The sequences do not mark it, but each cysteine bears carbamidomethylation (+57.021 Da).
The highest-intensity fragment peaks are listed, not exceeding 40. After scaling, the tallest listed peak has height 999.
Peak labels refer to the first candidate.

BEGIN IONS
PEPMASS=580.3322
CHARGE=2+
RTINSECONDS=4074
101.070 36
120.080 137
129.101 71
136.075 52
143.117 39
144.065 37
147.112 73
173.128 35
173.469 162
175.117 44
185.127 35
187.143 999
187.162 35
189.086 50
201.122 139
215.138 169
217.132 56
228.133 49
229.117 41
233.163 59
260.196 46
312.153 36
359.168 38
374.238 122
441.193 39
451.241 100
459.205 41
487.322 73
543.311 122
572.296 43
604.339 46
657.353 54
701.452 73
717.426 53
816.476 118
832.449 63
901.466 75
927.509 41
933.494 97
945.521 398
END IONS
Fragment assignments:
m/z 147.112: y1 +K
m/z 260.196: y2 +I
m/z 374.238: y3 +N
m/z 487.322: y4 +I
m/z 701.452: y6 +TL
m/z 816.476: y7 +D
m/z 945.521: y8 +E
m/z 215.138: b2 +TI
m/z 459.205: b4 +ED
m/z 129.101: y1-H2O
m/z 927.509: y8-H2O
m/z 441.193: b4-H2O
m/z 187.143: a2
m/z 228.133: internal IN
Best hit: TIEDTLINIK
Est. probability: 99%
Not ruled out: none found
Mods: none
Calculated mass: 1158.6496 Da
Backbone bonds with an ion: 7 of 9
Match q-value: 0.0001
Observed mass: 1158.650 Da
Likely interfering peptide: DLTDLQSTLR/2 at m/z 581.31, with y1 175.117, b2 229.117, y5 604.339, y6 717.426, y7 832.449, y8 933.494

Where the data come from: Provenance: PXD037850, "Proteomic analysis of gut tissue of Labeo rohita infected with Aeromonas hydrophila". The biological material was derived from Labeo rohita. SDS lysis, FASP trypsin digestion, C18 tip cleanup; 1 ug peptides on Easy-nLC 1200 with Orbitrap Fusion, 120 min gradient, DDA, label-free quantification. Sample conditions: material: intestine tissue; treatment: vehicle (PBS injection); time: 48 hours post infection. Digested with trypsin. For these measurements the instrument was Orbitrap Fusion and fragmentation was done by HCD.